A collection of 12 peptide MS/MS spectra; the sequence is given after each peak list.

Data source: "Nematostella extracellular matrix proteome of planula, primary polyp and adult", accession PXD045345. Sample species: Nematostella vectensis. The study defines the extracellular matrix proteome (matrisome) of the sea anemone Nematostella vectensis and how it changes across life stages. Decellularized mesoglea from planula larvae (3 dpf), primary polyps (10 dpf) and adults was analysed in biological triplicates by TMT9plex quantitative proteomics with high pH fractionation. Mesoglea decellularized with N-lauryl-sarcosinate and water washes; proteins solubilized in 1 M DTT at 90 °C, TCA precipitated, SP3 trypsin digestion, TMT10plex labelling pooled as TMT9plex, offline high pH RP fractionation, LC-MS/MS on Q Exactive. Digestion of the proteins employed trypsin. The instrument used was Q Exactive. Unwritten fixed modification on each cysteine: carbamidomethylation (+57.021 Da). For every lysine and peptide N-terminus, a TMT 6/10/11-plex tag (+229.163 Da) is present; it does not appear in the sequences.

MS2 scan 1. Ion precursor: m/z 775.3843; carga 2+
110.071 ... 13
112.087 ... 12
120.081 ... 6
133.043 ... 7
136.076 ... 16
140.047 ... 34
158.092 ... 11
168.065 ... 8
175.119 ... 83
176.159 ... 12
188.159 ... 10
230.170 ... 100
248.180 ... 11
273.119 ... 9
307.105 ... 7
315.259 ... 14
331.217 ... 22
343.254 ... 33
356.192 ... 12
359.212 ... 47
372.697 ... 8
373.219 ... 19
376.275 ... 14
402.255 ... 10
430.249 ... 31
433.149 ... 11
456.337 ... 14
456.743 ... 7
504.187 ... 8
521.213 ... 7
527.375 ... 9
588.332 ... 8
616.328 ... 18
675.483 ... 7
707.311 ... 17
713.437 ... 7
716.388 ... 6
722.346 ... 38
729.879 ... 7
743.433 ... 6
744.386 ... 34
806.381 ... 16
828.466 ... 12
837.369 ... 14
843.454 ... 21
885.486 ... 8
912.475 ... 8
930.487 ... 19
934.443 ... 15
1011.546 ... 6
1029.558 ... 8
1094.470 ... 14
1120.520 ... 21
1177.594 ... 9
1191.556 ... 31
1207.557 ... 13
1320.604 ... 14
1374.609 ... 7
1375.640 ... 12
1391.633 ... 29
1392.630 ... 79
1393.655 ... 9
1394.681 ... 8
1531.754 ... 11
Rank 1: EAWQVSVACDR
Probability correct: 99%
Peak assignments: 175.119 y1+, 521.213 y4+, 707.311 y6+, 806.381 y7+, 934.443 y8+, 1120.520 y9+, 1191.556 y10+, 359.212 b1+, 430.249 b2+, 616.328 b3+, 744.386 b4+, 843.454 b5+, 930.487 b6+, 1029.558 b7+, 1375.640 b10+, 158.092 y1-NH3+, 273.119 y2-NH3+, 433.149 y3-NH3+, 504.187 y4-NH3+, 912.475 b6-H2O+, 1011.546 b7-H2O+, 331.217 a1+, 402.255 a2+, 588.332 a3+, 716.388 a4+, 112.087 Imm-R-NH3, 133.043 Imm-C(cam), 230.170 whole tag

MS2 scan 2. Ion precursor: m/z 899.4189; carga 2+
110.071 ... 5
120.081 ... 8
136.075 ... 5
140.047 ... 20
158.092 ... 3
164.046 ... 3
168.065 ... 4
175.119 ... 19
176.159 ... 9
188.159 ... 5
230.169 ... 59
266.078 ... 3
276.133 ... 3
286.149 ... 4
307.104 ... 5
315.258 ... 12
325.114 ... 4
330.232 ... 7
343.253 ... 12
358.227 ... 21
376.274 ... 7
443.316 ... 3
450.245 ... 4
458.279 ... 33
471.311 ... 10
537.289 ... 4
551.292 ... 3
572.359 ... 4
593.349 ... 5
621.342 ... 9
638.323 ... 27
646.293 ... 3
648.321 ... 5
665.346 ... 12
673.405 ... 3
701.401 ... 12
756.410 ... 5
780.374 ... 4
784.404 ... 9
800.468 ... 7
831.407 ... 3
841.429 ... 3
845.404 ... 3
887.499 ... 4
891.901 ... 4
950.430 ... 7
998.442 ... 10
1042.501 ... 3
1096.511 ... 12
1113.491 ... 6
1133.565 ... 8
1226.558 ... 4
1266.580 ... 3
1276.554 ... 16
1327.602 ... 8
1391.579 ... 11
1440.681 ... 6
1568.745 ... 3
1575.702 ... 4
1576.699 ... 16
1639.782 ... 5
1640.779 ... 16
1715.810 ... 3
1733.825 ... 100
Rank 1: IDYYGGM[+15.9949]DSTFQR
Probability correct: 99%
Peak assignments: 175.119 y1+, 450.245 y3+, 551.292 y4+, 638.323 y5+, 343.253 b1+, 458.279 b2+, 621.342 b3+, 784.404 b4+, 841.429 b5+, 158.092 y1-NH3+, 286.149 y2-NH3+, 950.430 y9-CH4SO+, 1113.491 y10-CH4SO+, 1276.554 y11-CH4SO+, 1391.579 y12-CH4SO+, 1096.511 b8-CH4SO+, 315.258 a1+, 593.349 a3+, 756.410 a4+, 120.081 Imm-F, 136.075 Imm-Y, 230.169 whole tag

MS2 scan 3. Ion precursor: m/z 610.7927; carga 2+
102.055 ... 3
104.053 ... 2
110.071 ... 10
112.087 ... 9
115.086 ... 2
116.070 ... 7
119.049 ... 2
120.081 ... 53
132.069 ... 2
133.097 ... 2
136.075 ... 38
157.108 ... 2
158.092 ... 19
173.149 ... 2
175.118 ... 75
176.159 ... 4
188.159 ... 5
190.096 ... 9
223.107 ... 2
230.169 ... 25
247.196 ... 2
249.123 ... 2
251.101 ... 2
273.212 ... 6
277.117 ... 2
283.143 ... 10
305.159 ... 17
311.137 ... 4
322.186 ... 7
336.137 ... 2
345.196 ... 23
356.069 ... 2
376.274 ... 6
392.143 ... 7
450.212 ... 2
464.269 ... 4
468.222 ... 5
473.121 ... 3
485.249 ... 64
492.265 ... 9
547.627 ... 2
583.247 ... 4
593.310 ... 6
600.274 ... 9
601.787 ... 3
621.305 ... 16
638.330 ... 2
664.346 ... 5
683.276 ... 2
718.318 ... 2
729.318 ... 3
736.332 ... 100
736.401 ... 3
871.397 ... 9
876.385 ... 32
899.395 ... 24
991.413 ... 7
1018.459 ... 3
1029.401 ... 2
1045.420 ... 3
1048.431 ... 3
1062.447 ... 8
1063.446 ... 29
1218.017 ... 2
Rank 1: DFEDYFR
Probability correct: 99%
Peak assignments: 175.118 y1+, 322.186 y2+, 485.249 y3+, 600.274 y4+, 729.318 y5+, 876.385 y6+, 345.196 b1+, 492.265 b2+, 621.305 b3+, 736.332 b4+, 899.395 b5+, 157.108 y1-H2O+, 158.092 y1-NH3+, 305.159 y2-NH3+, 468.222 y3-NH3+, 583.247 y4-NH3+, 718.318 b4-H2O+, 464.269 a2+, 593.310 a3+, 871.397 a5+, 601.787 precursor-H2O++, 249.123 internal FE-CO, 277.117 internal FE, 283.143 internal YF-CO, 311.137 internal YF, 392.143 internal FED, 102.055 Imm-E, 112.087 Imm-R-NH3, 120.081 Imm-F, 136.075 Imm-Y, 230.169 whole tag

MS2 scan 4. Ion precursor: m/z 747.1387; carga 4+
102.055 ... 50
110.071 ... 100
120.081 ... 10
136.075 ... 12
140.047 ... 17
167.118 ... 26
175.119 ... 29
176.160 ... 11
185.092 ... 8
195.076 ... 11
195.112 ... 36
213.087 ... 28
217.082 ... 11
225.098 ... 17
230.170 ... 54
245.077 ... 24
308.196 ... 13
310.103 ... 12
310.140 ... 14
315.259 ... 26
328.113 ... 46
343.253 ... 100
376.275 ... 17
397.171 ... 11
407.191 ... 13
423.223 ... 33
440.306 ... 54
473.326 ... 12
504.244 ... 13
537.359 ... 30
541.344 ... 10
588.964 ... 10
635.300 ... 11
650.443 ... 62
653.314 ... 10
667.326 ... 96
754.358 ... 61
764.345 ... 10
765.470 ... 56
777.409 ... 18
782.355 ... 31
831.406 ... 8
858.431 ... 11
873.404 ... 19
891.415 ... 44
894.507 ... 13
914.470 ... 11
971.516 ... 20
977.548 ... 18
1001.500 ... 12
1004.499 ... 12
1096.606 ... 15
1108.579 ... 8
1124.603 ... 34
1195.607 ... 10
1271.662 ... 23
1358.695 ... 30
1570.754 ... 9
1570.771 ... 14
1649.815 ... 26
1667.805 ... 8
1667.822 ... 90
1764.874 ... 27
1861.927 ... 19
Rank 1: IPPIDETEPPPPDSPGLIHSPGGGHSR
Probability correct: 99%
Peak assignments: 175.119 y1+, 667.326 y7+, 754.358 y8+, 891.415 y9+, 1004.499 y10+, 1271.662 y13+, 1358.695 y14+, 1570.771 y16+, 1667.822 y17+, 1764.874 y18+, 588.964 y18+++, 1861.927 y19+, 343.253 b1+, 440.306 b2+, 537.359 b3+, 650.443 b4+, 765.470 b5+, 894.507 b6+, 1124.603 b8+, 873.404 y9-H2O+, 1649.815 y17-H2O+, 977.548 b7-H2O+, 315.259 a1+, 1096.606 a8+, 167.118 internal PP-CO, 185.092 internal SP, 195.112 internal PP, 213.087 internal PD, 217.082 internal DE-CO, 225.098 internal HS, 245.077 internal DE, 308.196 internal PPI, 310.140 internal PPD, 397.171 internal PPDS, 407.191 internal PPPD, 423.223 internal PPID, 504.244 internal PPPPD, 653.314 internal PPIDET, 102.055 Imm-E, 110.071 Imm-H, 230.170 whole tag

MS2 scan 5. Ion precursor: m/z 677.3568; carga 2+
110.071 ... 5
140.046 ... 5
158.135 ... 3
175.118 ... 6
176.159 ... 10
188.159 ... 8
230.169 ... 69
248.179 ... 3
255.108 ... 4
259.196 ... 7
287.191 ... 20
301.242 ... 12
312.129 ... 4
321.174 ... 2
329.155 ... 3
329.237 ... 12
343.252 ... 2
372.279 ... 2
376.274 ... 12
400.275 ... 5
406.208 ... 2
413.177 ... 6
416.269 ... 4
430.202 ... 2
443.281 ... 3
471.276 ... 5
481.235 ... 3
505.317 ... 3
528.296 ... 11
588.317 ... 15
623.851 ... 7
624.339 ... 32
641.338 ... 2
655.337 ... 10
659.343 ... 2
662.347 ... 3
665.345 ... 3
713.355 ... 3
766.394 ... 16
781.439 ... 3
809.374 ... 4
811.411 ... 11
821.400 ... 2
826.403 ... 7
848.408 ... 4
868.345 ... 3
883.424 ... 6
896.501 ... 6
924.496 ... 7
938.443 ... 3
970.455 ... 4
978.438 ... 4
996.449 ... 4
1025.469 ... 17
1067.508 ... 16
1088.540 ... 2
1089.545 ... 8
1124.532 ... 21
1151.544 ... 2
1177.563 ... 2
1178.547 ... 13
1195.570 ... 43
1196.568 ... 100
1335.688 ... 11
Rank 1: VSGDTCEK
Probability correct: 99%
Peak assignments: 376.274 y1+, 505.317 y2+, 665.345 y3+, 766.394 y4+, 938.443 y6+, 1025.469 y7+, 329.237 b1+, 416.269 b2+, 588.317 b4+, 978.438 b7+, 301.242 a1+, 230.169 whole tag

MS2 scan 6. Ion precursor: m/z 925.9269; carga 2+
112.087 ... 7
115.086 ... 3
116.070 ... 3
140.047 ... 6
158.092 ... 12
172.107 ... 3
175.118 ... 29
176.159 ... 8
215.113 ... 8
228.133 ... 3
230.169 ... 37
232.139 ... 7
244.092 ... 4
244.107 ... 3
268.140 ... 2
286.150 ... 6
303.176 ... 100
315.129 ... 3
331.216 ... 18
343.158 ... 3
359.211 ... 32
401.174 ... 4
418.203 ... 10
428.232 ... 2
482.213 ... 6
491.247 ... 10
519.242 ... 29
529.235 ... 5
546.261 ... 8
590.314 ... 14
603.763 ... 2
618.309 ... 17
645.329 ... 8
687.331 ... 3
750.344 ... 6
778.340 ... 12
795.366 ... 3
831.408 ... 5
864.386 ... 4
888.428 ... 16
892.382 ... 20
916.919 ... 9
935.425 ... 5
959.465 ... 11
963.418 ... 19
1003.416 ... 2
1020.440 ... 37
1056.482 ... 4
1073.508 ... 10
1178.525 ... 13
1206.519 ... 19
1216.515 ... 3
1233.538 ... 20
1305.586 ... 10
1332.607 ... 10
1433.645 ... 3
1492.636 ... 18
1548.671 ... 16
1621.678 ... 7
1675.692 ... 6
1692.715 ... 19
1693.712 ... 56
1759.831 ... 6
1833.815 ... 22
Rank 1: ECVCNAGWVQDAGR
Probability correct: 99%
Peak assignments: 175.118 y1+, 232.139 y2+, 303.176 y3+, 418.203 y4+, 546.261 y5+, 645.329 y6+, 831.408 y7+, 888.428 y8+, 959.465 y9+, 1073.508 y10+, 1233.538 y11+, 1332.607 y12+, 1492.636 y13+, 359.211 b1+, 519.242 b2+, 618.309 b3+, 778.340 b4+, 892.382 b5+, 963.418 b6+, 1020.440 b7+, 1206.519 b8+, 1305.586 b9+, 1433.645 b10+, 1548.671 b11+, 158.092 y1-NH3+, 215.113 y2-NH3+, 286.150 y3-NH3+, 401.174 y4-NH3+, 529.235 y5-NH3+, 1056.482 y10-NH3+, 1216.515 y11-NH3+, 1003.416 b7-NH3+, 331.216 a1+, 491.247 a2+, 590.314 a3+, 750.344 a4+, 864.386 a5+, 935.425 a6+, 1178.525 a8+, 916.919 precursor-H2O++, 228.133 internal VQ, 244.092 internal QD, 244.107 internal GW, 315.129 internal QDA, 343.158 internal VQD, 112.087 Imm-R-NH3, 230.169 whole tag

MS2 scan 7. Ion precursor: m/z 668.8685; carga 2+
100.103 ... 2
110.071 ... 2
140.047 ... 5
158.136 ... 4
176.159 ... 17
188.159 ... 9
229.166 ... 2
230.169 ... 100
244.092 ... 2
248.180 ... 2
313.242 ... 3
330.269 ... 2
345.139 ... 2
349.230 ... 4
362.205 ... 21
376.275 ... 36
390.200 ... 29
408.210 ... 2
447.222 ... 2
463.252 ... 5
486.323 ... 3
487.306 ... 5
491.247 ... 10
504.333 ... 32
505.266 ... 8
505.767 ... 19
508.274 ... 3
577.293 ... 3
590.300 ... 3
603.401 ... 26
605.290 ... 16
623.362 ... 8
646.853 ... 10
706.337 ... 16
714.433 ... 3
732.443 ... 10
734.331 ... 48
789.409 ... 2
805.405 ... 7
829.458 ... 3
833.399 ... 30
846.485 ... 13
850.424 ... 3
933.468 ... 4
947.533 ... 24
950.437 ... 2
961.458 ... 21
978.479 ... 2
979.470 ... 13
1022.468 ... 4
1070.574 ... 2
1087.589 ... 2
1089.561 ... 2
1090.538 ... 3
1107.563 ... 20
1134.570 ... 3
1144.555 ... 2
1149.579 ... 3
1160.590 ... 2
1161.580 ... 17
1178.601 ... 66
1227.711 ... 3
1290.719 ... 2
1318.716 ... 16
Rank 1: CTNEVQK
Probability correct: 99%
Peak assignments: 376.275 y1+, 504.333 y2+, 603.401 y3+, 732.443 y4+, 846.485 y5+, 947.533 y6+, 390.200 b1+, 491.247 b2+, 605.290 b3+, 734.331 b4+, 833.399 b5+, 961.458 b6+, 486.323 y2-H2O+, 487.306 y2-NH3+, 714.433 y4-H2O+, 829.458 y5-NH3+, 362.205 a1+, 463.252 a2+, 577.293 a3+, 706.337 a4+, 805.405 a5+, 933.468 a6+, 244.092 internal NE, 345.139 internal TNE, 230.169 whole tag

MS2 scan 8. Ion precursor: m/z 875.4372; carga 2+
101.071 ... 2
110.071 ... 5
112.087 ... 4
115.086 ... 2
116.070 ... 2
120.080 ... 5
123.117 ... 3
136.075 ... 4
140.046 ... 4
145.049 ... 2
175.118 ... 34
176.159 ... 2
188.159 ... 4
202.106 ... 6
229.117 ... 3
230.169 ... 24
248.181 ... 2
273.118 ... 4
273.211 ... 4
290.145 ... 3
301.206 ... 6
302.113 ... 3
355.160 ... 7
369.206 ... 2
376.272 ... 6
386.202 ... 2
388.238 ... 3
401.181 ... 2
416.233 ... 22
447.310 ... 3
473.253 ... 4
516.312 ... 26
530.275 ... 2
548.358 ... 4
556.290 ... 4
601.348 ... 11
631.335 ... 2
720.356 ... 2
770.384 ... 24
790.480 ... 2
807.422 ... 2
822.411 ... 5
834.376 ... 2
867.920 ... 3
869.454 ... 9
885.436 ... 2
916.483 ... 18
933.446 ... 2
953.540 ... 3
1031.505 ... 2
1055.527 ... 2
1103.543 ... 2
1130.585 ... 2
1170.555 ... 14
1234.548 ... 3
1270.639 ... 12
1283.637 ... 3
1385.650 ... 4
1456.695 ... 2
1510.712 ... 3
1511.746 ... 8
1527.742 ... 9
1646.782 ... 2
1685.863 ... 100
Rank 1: ADGM[+15.9949]VDVWDLLDR
Probability correct: 99%
Peak assignments: 175.118 y1+, 290.145 y2+, 516.312 y4+, 631.335 y5+, 916.483 y7+, 1031.505 y8+, 1130.585 y9+, 301.206 b1+, 416.233 b2+, 473.253 b3+, 834.376 b6+, 933.446 b7+, 1234.548 b9+, 273.118 y2-NH3+, 386.202 y3-NH3+, 1270.639 y11-CH4SO+, 556.290 b4-CH4SO+, 770.384 b6-CH4SO+, 869.454 b7-CH4SO+, 1055.527 b8-CH4SO+, 1170.555 b9-CH4SO+, 1283.637 b10-CH4SO+, 1511.746 b12-CH4SO+, 273.211 a1+, 388.238 a2+, 401.181 internal DVW, 112.087 Imm-R-NH3, 230.169 whole tag

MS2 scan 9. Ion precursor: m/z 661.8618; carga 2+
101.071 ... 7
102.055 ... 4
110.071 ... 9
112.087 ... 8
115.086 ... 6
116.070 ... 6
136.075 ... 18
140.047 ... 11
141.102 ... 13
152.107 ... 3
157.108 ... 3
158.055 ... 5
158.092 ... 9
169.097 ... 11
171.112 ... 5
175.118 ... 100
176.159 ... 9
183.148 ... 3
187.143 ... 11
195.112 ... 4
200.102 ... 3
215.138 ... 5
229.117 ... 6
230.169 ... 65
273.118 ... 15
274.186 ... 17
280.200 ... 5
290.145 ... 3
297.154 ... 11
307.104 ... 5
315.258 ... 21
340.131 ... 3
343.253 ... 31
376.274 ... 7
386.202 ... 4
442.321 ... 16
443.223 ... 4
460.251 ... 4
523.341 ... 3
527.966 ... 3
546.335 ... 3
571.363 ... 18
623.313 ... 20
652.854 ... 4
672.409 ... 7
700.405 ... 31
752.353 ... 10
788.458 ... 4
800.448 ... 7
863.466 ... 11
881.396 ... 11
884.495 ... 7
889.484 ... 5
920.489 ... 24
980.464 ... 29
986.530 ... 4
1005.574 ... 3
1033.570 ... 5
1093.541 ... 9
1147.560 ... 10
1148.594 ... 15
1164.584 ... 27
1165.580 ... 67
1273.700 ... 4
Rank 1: IVEEYGLDR
Probability correct: 99%
Peak assignments: 175.118 y1+, 290.145 y2+, 460.251 y4+, 623.313 y5+, 752.353 y6+, 881.396 y7+, 980.464 y8+, 343.253 b1+, 442.321 b2+, 571.363 b3+, 700.405 b4+, 863.466 b5+, 920.489 b6+, 1033.570 b7+, 1148.594 b8+, 157.108 y1-H2O+, 158.092 y1-NH3+, 273.118 y2-NH3+, 386.202 y3-NH3+, 443.223 y4-NH3+, 315.258 a1+, 672.409 a4+, 1005.574 a7+, 652.854 precursor-H2O++, 171.112 internal GL, 229.117 internal VE, 102.055 Imm-E, 112.087 Imm-R-NH3, 136.075 Imm-Y, 230.169 whole tag

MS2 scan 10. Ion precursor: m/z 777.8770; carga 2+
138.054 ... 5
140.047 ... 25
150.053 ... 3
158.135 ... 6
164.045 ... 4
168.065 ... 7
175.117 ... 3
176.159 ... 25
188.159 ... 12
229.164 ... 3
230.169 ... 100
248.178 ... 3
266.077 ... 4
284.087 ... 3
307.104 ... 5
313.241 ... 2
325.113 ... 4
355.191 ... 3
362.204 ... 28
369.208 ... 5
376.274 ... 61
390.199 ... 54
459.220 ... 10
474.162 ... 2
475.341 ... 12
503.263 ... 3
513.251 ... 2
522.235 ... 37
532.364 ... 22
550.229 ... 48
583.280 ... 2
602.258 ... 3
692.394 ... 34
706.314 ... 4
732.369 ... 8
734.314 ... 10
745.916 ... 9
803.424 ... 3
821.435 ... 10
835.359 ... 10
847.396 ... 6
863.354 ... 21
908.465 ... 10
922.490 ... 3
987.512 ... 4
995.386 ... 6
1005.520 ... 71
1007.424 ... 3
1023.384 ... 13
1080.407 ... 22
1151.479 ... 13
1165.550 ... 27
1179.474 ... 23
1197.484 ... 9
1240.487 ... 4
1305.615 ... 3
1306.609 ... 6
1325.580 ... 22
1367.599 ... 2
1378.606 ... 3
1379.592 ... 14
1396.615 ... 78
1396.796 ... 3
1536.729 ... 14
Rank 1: CCPSECGVK
Probability correct: 99%
Peak assignments: 376.274 y1+, 475.341 y2+, 532.364 y3+, 692.394 y4+, 821.435 y5+, 908.465 y6+, 1005.520 y7+, 503.263 y7++, 1165.550 y8+, 583.280 y8++, 390.199 b1+, 550.229 b2+, 734.314 b4+, 863.354 b5+, 1023.384 b6+, 1080.407 b7+, 1179.474 b8+, 803.424 y5-H2O+, 987.512 y7-H2O+, 362.204 a1+, 522.235 a2+, 706.314 a4+, 835.359 a5+, 995.386 a6+, 1151.479 a8+, 474.162 internal CPSE, 230.169 whole tag

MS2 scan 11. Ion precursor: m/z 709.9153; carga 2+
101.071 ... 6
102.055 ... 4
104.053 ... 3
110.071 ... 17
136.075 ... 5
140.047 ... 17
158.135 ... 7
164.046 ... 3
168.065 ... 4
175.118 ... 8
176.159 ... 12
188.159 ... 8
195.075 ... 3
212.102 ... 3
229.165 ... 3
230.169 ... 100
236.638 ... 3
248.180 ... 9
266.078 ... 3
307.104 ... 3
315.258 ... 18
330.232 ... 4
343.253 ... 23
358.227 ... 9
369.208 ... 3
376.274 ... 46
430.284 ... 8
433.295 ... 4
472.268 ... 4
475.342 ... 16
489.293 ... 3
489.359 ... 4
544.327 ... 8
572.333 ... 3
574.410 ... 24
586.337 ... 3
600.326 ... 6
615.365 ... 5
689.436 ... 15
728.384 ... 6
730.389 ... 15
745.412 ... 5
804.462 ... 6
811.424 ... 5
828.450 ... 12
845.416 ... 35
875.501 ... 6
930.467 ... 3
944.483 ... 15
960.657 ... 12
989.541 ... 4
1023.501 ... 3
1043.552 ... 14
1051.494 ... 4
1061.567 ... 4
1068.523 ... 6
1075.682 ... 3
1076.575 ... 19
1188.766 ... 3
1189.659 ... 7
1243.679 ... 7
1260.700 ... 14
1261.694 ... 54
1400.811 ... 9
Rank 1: ISNADDVVK
Probability correct: 99%
Peak assignments: 376.274 y1+, 475.342 y2+, 574.410 y3+, 689.436 y4+, 804.462 y5+, 875.501 y6+, 989.541 y7+, 1076.575 y8+, 343.253 b1+, 430.284 b2+, 544.327 b3+, 615.365 b4+, 730.389 b5+, 845.416 b6+, 944.483 b7+, 1043.552 b8+, 315.258 a1+, 230.169 whole tag

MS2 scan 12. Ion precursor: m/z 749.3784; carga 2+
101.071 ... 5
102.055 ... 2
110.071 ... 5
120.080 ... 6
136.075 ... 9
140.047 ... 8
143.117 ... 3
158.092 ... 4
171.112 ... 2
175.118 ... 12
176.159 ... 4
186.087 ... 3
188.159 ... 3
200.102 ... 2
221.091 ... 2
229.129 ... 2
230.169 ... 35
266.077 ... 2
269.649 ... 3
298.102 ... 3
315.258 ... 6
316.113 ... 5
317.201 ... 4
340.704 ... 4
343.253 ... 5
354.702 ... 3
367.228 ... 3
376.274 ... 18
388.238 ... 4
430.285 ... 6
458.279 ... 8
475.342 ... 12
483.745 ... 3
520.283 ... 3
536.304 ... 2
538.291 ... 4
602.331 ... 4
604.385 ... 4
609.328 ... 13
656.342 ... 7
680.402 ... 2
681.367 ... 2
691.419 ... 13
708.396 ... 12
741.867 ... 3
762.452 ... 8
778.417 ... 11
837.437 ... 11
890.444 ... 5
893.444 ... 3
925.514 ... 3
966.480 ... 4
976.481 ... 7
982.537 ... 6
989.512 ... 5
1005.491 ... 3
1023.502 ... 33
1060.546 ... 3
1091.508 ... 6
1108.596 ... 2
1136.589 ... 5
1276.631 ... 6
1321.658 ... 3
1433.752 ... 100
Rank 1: LDM[+15.9949]DSFVAQAR
Probability correct: 90%
Peak assignments: 175.118 y1+, 778.417 y7+, 893.444 y8+, 343.253 b1+, 458.279 b2+, 158.092 y1-NH3+, 229.129 y2-NH3+, 976.481 y9-CH4SO+, 1091.508 y10-CH4SO+, 656.342 b4-CH4SO+, 890.444 b6-CH4SO+, 989.512 b7-CH4SO+, 1060.546 b8-CH4SO+, 315.258 a1+, 430.285 a2+, 101.071 Imm-Q, 120.080 Imm-F, 230.169 whole tag